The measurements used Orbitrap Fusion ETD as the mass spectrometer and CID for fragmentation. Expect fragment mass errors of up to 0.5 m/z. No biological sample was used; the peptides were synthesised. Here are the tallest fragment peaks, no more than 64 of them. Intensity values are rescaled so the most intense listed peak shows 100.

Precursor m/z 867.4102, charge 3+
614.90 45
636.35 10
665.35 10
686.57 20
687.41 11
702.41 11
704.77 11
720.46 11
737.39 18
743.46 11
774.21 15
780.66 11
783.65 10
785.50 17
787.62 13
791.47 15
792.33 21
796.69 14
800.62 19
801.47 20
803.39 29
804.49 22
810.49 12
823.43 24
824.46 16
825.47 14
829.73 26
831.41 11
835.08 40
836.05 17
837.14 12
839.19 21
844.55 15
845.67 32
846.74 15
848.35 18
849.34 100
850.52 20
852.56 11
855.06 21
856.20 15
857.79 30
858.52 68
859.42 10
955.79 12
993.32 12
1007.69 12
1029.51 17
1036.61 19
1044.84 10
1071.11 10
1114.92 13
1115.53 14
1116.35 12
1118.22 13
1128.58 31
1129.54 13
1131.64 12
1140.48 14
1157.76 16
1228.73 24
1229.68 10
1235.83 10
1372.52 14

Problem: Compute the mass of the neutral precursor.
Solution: 2599.209 Da; that is (m/z − 1.00728) times 3.

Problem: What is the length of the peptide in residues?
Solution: Length: 23 residues.

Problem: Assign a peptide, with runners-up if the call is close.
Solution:
* DIHFDDDEHFTPPTSDTGISLLK [99%]

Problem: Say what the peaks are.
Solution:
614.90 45 y12^2
636.35 10 b10^2
665.35 10 y13^2
686.57 20 unknown
687.41 11 unknown
702.41 11 unknown
704.77 11 unknown
720.46 11 unknown
737.39 18 unknown
743.46 11 b6 or b20^3
774.21 15 unknown
780.66 11 unknown
783.65 10 unknown
785.50 17 unknown
787.62 13 unknown
791.47 15 unknown
792.33 21 unknown
796.69 14 unknown
800.62 19 unknown
801.47 20 unknown
803.39 29 unknown
804.49 22 unknown
810.49 12 unknown
823.43 24 unknown
824.46 16 unknown
825.47 14 unknown
829.73 26 unknown
831.41 11 unknown
835.08 40 unknown
836.05 17 unknown
837.14 12 unknown
839.19 21 unknown
844.55 15 unknown
845.67 32 unknown
846.74 15 unknown
848.35 18 unknown
849.34 100 unknown
850.52 20 unknown
852.56 11 unknown
855.06 21 unknown
856.20 15 unknown
857.79 30 unknown
858.52 68 b7
859.42 10 b7 13C
955.79 12 unknown
993.32 12 unknown
1007.69 12 unknown
1029.51 17 unknown
1036.61 19 unknown
1044.84 10 unknown
1071.11 10 b19^2
1114.92 13 unknown
1115.53 14 unknown
1116.35 12 unknown
1118.22 13 y20^2
1128.58 31 unknown
1129.54 13 unknown
1131.64 12 y11
1140.48 14 unknown
1157.76 16 unknown
1228.73 24 y12
1229.68 10 y12 13C
1235.83 10 unknown
1372.52 14 b11

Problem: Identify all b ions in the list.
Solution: b7, b10, b11 and b19.

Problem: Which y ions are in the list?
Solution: y11, y12, y13 and y20.

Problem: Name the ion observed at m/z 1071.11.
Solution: What appears at m/z 1071.11 is b19^2, namely the first 19 residues (DIHFDDDEHFTPPTSDTGI), charge 2+.